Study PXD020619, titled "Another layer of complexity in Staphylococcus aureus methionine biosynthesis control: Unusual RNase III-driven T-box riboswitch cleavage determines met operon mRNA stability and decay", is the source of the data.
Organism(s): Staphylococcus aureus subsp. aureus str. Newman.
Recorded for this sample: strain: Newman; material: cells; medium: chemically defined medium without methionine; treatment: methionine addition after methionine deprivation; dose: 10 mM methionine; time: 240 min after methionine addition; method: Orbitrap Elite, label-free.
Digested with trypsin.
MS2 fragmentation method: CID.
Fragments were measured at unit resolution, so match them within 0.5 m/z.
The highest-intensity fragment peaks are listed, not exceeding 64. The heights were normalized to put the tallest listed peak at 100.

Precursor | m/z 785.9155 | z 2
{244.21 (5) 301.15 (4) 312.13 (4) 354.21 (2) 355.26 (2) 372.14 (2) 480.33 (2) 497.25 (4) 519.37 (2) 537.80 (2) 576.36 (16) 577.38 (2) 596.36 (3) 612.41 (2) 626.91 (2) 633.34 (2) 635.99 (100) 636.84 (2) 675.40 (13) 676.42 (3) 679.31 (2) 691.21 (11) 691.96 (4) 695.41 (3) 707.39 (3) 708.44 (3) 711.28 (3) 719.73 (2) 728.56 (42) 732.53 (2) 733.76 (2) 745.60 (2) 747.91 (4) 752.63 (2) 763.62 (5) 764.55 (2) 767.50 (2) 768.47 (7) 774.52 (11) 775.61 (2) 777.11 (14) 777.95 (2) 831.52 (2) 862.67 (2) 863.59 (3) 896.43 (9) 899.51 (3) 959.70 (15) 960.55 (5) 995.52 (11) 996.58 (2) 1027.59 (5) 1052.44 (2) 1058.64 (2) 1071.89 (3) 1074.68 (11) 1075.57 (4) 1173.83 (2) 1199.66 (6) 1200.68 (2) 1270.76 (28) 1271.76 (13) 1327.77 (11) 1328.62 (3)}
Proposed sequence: DGQPVDK[Carbamidomethyl]VVGFQPK, probability 0.75
Observed mass: 1569.816 Da
Fragment matches: y2 at 244.21 | y3 at 372.14 | y4 at 519.37 | y5 at 576.36 | y6 at 675.40 | y7 at 774.52 | y8 at 959.70 | y9 at 1074.68 | y9++ at 537.80 | y10 at 1173.83 | y11 at 1270.76 | y11++ at 635.99 | y13++ at 728.56 | b3 at 301.15 | b5 at 497.25 | b6 at 612.41 | b8 at 896.43 | b9 at 995.52 | b10 at 1052.44 | b11 at 1199.66 | b12 at 1327.77 | y3-H2O at 354.21 | y3-NH3 at 355.26 | y12-H2O++ at 691.21 | parent-H2O++ at 777.11 | y5 13C at 577.38 | y6 13C at 676.42 | y7 13C at 775.61 | y8 13C at 960.55 | b9 13C at 996.58 | y9 13C at 1075.57 | b11 13C at 1200.68 | y11 13C at 1271.76 | b12 13C at 1328.62